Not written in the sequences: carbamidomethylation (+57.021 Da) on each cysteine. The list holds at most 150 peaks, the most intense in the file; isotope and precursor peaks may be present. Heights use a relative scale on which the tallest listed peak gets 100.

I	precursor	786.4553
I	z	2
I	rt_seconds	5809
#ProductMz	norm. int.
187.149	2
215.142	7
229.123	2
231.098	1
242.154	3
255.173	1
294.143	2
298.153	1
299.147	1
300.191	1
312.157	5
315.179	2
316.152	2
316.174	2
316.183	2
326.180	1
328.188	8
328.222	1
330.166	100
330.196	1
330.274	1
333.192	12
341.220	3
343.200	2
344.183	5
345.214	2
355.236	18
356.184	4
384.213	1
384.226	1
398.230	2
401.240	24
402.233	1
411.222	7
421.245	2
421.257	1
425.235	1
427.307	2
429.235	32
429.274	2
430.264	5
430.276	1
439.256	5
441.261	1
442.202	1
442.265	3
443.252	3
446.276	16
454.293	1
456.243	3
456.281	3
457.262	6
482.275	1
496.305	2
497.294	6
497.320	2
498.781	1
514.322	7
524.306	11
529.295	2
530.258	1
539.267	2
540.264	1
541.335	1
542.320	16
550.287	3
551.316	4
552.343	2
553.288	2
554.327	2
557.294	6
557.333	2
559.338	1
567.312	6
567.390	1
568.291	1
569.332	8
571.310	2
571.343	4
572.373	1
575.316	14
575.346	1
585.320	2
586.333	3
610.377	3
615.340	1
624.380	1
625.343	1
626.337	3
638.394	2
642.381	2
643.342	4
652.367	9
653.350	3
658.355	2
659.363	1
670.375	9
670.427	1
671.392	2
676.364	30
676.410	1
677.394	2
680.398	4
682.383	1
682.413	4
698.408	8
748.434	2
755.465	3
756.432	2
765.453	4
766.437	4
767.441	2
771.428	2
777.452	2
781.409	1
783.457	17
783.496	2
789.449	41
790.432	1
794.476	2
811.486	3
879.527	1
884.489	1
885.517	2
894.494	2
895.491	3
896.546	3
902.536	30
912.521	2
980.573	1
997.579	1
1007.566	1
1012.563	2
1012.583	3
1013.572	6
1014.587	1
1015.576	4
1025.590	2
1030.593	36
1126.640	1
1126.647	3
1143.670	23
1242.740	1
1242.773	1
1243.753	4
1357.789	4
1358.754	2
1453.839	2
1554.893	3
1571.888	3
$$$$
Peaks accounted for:
ion	m/z
b2	215.142
int SE(+14.02)	231.098
b3-H2O	312.157
y2-H2O	315.179
int LDV	328.188
b3	330.166
y2	333.192
int VLQ	341.220
int LSE(+14.02)	344.183
int LQL	355.236
a4	401.240
b4-H2O	411.222
b4	429.235
int QLLS	442.265
y7-NH3²⁺	443.252
y3	446.276
int DVLQ	456.243
a5	514.322
b5-H2O	524.306
int SE(+14.02)IW	530.258
b5	542.320
a6	642.381
b6-H2O	652.367
b6-NH3	653.350
y5-H2O	658.355
y5-H2O isotope	659.363
b6	670.375
y5	676.364
a7	755.465
b7-H2O	765.453
b7-NH3	766.437
b7-NH3 isotope	767.441
y6-H2O	771.428
prec-H2O²⁺	777.452
b7	783.457
y6	789.449
b8-NH3	879.527
y7-NH3	885.517
b8	896.546
y7	902.536
y8-H2O	1012.583
y8-NH3	1013.572
y8	1030.593
b10	1126.647
y9	1143.670
y10	1242.740
y11	1357.789
y12-NH3	1453.839
ID: TLDVLQLLSE(+14.02)IWK, 75%; or something unlisted, 25%
Precursor neutral mass: 1570.896 Da

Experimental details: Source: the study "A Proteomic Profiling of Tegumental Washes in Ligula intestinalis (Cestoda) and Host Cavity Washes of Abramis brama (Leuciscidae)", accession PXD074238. The sample: extract: PBS wash with protease inhibitors. Peptides were generated by digestion with trypsin. MS used: timsTOF Pro.